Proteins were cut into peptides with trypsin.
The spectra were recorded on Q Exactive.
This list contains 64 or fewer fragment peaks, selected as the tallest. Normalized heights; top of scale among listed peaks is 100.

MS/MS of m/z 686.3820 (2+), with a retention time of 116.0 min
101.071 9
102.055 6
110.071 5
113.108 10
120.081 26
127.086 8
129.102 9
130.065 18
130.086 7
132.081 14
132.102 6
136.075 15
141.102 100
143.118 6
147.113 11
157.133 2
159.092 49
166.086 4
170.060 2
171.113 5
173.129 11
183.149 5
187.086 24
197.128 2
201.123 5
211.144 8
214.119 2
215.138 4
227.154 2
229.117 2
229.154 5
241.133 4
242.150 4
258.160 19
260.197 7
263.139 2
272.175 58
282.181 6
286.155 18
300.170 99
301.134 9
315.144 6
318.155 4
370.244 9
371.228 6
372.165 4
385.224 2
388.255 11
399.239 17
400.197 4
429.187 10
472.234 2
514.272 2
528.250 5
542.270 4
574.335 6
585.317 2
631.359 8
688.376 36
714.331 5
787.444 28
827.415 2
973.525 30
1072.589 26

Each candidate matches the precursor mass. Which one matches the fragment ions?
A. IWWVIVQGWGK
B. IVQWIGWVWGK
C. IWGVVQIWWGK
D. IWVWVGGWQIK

IWVWVGGWQIK, option D.

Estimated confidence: 0.99
Fragment matches:
147.11: y1 +K
260.20: y2 +I
388.26: y3 +Q
574.34: y4 +W
631.36: y5 +G
688.38: y6 +G
787.44: y7 +V
973.53: y8 +W
1072.59: y9 +V
300.17: b2 +IW
399.24: b3 +V
585.32: b4 +W
129.10: y1-H2O
130.09: y1-NH3
370.24: y3-H2O
371.23: y3-NH3
272.18: a2
214.12: internal VGG
242.15: internal QI
258.16: internal WV-CO
286.16: internal WV
315.14: internal WQ
372.17: internal GWQ
385.22: internal VWV
400.20: internal WVGG
429.19: internal GGWQ
472.23: internal WVW
101.07: Imm-Q
159.09: Imm-W